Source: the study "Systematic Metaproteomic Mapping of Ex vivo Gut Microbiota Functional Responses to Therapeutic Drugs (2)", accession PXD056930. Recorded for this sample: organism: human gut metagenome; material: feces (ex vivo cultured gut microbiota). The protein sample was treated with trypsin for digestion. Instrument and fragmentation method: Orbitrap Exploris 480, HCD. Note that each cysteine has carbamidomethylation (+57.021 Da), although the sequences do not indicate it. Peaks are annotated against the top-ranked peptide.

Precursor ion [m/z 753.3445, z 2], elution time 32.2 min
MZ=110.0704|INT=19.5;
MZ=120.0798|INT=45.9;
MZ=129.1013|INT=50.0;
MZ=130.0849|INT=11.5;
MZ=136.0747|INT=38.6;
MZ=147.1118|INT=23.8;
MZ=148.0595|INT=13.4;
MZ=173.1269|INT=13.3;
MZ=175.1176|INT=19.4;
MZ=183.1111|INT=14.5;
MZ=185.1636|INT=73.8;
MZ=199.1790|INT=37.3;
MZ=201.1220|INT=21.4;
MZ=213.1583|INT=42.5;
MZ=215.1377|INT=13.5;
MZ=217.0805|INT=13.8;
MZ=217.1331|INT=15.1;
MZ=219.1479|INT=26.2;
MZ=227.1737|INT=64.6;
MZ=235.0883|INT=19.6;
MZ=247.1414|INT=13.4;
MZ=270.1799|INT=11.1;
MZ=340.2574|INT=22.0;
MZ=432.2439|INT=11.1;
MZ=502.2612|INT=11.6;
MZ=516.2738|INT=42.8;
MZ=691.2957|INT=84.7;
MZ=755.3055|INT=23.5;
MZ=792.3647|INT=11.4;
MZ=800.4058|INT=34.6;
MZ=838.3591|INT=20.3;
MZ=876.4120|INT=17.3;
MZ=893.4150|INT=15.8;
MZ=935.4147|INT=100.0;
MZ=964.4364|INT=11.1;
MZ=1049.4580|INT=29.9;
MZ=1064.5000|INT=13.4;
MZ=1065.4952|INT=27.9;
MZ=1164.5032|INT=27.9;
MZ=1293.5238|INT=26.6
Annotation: y1 +R (175.1176) | y6 (691.2957) | y7 +F (838.3591) | y8 +P (935.4147) | y9 +N (1049.4580) | y11 +ED (1293.5238) | b2 +IV (213.1583) | a2 (185.1636) | imm. F (120.0798)
Candidate peptides:
#1 IVEDNPFPACMGR	0.99
Elemental formula: C64H100N18O20S2; Cleavages seen: 6 of 12; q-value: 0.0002